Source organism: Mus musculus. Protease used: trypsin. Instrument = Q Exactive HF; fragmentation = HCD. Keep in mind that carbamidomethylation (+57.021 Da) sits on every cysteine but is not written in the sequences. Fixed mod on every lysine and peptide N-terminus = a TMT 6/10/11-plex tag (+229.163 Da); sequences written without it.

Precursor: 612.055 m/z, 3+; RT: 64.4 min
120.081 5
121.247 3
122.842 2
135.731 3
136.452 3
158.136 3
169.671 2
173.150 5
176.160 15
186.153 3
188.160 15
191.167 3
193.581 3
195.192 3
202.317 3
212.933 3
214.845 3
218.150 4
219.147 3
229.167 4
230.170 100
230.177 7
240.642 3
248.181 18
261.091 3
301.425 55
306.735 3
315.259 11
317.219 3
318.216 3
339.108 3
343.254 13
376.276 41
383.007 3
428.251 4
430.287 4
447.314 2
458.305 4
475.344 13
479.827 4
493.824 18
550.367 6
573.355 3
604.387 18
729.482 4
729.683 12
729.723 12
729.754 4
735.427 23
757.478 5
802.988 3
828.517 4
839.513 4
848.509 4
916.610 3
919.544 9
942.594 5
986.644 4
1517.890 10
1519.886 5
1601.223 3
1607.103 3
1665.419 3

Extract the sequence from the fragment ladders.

In neutral form, the 3+ precursor at m/z 612.055 has a mass of 1833.143 Da.

y ladder from the C-terminus, baseline water + proton = 19.018:
y1 376.276: +357.258 = K(+229.16)
y2 475.344: +99.068 = V
y3 604.387: +129.043 = E
y4 735.427: +131.040 = M
y5 848.509: +113.082 = L/I
y6 919.544: +71.035 = A
The gap from the last y ion to the whole peptide (MH+) is 914.61, which corresponds to a gap, left open

We read the b series from the N-terminus, starting from a proton (1.007):
b1 343.254: +342.247 = L/I with the terminal +229.16
b2 430.287: +87.033 = S
b? 986.644: +556.357 = a gap, left open

b 430.287 plus y 919.544 differs from the neutral mass plus two protons by 485.33 = a mass that would fit K(+229.16) + Q

Result: LS[gap 485.33]ALMEVK, incomplete where a mass is shown. L is written for L/I.

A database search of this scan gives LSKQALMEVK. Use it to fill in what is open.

485.33 = K[TMT6plex]Q (calculated 485.316)
Whole peptide: calculated 1833.137 Da, measured 1833.143.

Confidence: 0.99
Labelled peaks:
m/z 376.276: y1
m/z 475.344: y2
m/z 604.387: y3
m/z 735.427: y4
m/z 848.509: y5
m/z 919.544: y6
m/z 343.254: b1
m/z 430.287: b2
m/z 458.305: b4(2+)
m/z 986.644: b5
m/z 493.824: b5(2+)
m/z 550.367: b6(2+)
m/z 315.259: a1
m/z 573.355: SKQ internal
m/z 230.170: intact tag